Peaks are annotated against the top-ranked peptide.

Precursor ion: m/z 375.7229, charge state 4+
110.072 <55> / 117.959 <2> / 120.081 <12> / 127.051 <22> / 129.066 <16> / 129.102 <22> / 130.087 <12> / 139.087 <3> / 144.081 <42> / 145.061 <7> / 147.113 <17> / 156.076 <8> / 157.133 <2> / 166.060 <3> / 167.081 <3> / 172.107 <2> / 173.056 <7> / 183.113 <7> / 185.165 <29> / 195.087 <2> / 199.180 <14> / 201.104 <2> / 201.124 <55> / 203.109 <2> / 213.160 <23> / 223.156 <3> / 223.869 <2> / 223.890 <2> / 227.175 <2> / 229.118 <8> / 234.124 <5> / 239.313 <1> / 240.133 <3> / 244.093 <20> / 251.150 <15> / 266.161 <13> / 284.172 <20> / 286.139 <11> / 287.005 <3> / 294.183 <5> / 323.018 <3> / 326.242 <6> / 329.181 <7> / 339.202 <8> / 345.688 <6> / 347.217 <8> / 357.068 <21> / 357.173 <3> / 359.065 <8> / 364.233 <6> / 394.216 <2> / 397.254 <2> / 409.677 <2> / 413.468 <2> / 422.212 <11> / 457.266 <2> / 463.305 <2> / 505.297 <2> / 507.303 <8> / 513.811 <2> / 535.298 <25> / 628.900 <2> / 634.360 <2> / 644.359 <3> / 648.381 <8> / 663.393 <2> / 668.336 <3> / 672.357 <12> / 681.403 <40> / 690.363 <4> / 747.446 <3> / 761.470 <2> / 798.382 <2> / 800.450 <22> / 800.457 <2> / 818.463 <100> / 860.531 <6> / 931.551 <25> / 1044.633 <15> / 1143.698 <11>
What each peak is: 110.072 [imm H] | 129.066 [b2] | 129.102 [y1-H2O] | 130.087 [y1-NH3] | 147.113 [y1] | 244.093 [b3] | 266.161 [y2-H2O] | 284.172 [y2] | 286.139 [internal GDL] | 326.242 [internal LVL] | 329.181 [a4] | 357.173 [b4] | 364.233 [internal LIH] | 397.254 [y3] | 422.212 [internal IHGN] | 463.305 [internal VLIH] | 628.900 [y11 2+] | 681.403 [y6] | 818.463 [y7] | 931.551 [y8] | 1044.633 [y9] | 1143.698 [y10]
Ranked matches: {"AGDLVLIHGNLLHK": "99%"}
Modifications: none
Molecular formula: C68H114N20O18
Monoisotopic mass: 1498.8620 Da
Precursor error: +0.3 ppm
Protein: Phytanoyl-CoA dioxygenase family protein (BJF96_g7114, A0A2J8DJZ7)
Position in protein: 261-274
Neutral mass: 1498.862 Da
Residues whose order the peaks leave open: A1-G2, G9-L11

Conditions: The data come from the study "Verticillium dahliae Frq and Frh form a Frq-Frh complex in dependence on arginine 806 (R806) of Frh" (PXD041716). The sample was obtained from Verticillium dahliae JR2. Sample conditions: strain: JR2; material: mycelium; medium: simulated xylem medium; time: 2 days; extract: GFP pull-down eluate. The enzyme used for digestion was trypsin. The peptides were measured on Q Exactive HF. The peak lists were processed by MaxQuant, which moves fragments of known charge to their 1+ m/z.